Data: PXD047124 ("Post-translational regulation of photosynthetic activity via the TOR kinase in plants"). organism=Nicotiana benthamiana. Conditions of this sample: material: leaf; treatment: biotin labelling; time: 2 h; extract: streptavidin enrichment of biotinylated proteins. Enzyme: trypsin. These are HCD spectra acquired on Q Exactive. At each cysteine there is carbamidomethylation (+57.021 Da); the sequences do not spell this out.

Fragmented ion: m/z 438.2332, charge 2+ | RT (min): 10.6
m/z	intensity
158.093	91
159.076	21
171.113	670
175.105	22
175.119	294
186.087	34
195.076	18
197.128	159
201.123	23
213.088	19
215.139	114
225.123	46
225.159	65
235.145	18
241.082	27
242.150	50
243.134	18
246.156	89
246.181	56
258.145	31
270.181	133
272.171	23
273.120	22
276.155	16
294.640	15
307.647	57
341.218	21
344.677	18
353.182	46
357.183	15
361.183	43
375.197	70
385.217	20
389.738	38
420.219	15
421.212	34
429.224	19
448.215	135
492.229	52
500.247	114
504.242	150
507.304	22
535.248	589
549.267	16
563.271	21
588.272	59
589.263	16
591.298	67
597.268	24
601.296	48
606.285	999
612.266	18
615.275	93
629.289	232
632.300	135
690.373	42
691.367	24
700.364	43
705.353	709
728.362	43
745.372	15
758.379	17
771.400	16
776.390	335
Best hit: VAVASSADR
Probability correct: 0.99
PTMs: none
Elemental formula: C35H62N12O14
Mass error: +1.1 ppm
Matched intensity: 66%
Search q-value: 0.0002
Neutral mass: 874.452 Da
Annotation: 158.093 y1-NH3; 159.076 int. AS; 171.113 b2; 175.119 y1; 242.150 int. AVA; 258.145 int. VAS; 270.181 b3; 273.120 y2-NH3; 294.640 y6-H2O++; 341.218 b4; 353.182 y7++; 361.183 y3; 429.224 p-H2O++; 448.215 y4; 535.248 y5; 588.272 y6-H2O; 589.263 y6-NH3; 606.285 y6; 705.353 y7; 758.379 y8-H2O; 776.390 y8